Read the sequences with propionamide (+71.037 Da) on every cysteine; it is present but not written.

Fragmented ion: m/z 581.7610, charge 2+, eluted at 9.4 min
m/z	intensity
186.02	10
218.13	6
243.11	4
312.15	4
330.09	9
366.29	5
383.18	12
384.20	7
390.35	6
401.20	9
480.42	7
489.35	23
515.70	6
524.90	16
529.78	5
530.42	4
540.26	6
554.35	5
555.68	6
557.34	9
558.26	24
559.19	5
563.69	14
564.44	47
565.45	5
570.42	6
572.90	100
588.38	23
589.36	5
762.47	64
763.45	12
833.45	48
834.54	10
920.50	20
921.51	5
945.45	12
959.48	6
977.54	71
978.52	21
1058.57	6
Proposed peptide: NAGSACPTGDAK - very high, 99%
Elemental formula: C45H75N15O19S
Intensity explained: 83%
Bond coverage: 8 of 11
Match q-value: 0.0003
Labelled peaks: prec-18^2 at 572.90, y10 at 977.54, y7 at 762.47, y8 at 833.45, b6-17 at 558.26, y10^2 at 489.35, y6 at 588.38, y10+i at 978.52, y9 at 920.50, y11^2 at 524.90, b5-18 at 383.18, b10 at 945.45, y7+i at 763.45, b2 at 186.02, y8+i at 834.54, b4 at 330.09, b5 at 401.20, b6-18 at 557.34, y10-18^2 at 480.42, y4 at 390.35, y6-18 at 570.42, y10-18 at 959.48, y2 at 218.13, y6+i at 589.36, y9+i at 921.51, b6-17+i at 559.19, b4-18 at 312.15, b3 at 243.11

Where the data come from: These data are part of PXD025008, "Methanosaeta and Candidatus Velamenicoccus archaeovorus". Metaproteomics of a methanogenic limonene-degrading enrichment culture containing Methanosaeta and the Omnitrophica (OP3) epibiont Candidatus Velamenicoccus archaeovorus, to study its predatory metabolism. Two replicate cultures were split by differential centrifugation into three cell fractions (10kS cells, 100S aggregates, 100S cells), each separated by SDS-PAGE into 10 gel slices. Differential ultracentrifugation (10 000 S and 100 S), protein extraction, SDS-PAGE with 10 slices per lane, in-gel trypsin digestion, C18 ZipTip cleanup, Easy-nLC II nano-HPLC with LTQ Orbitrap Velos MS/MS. Sample details: run type: fraction series; organism: Methanosaeta and Candidatus Velamenicoccus archaeovorus (enrichment culture); material: cells; medium: methanogenic medium with limonene as carbon source; extract: 10 000 S pellet (10kS cells); fraction: gel slice 10. Cleaved with trypsin. Instrument = LTQ Orbitrap Velos; fragmentation = CID. Low-resolution MS/MS; allow 0.5 m/z on fragment masses.